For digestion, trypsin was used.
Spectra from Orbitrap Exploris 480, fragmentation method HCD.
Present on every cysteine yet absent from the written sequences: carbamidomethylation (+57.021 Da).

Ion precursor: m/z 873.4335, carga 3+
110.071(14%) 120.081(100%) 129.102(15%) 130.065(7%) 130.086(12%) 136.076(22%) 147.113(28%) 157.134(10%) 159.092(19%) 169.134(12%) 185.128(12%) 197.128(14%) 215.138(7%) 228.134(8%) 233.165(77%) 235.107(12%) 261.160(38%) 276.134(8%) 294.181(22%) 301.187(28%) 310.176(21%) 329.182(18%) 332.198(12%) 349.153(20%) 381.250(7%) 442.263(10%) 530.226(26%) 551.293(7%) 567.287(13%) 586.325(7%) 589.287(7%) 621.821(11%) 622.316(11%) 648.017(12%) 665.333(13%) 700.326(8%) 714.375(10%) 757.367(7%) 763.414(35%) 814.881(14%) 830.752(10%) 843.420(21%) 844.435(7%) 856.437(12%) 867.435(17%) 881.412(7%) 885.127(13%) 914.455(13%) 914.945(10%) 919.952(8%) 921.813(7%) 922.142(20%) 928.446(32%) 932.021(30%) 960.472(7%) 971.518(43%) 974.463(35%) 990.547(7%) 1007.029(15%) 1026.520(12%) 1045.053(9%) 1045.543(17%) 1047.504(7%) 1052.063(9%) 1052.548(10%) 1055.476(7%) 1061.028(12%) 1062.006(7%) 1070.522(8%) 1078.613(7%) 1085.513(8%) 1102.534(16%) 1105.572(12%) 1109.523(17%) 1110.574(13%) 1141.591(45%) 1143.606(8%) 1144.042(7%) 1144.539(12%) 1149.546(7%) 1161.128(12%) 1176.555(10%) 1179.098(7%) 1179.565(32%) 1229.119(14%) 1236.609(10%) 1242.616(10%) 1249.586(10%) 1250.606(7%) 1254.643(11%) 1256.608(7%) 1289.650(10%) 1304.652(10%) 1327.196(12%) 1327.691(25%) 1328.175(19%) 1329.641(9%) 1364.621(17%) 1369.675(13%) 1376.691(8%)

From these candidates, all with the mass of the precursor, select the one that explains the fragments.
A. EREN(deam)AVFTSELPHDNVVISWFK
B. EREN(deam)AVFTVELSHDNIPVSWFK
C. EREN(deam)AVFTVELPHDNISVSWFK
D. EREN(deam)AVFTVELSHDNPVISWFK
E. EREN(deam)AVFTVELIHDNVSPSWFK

Option B, EREN(deam)AVFTVELSHDNIPVSWFK.

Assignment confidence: strong, 95%
Fragment assignments: y1 = 147.113 | y2 = 294.181 | y4 = 567.287 | y6 = 763.414 | y8 = 990.547 | y9 = 1105.572 | y10 = 1242.616 | y10^2+ = 621.821 | y11 = 1329.641 | y11^2+ = 665.333 | y18^2+ = 1045.053 | y19^2+ = 1102.534 | b4 = 530.226 | b6 = 700.326 | b9 = 1047.504 | b10 = 1176.555 | b11 = 1289.650 | b12 = 1376.691 | b13^2+ = 757.367 | b14^2+ = 814.881 | b16^2+ = 928.446 | b18^2+ = 1026.520 | b21^2+ = 1236.609 | y1-18 = 129.102 | y1-17 = 130.086 | b19-18^2+ = 1061.028 | precursor-18^3+ = 867.435 | immonium H = 110.071 | immonium F = 120.081 | immonium W = 159.092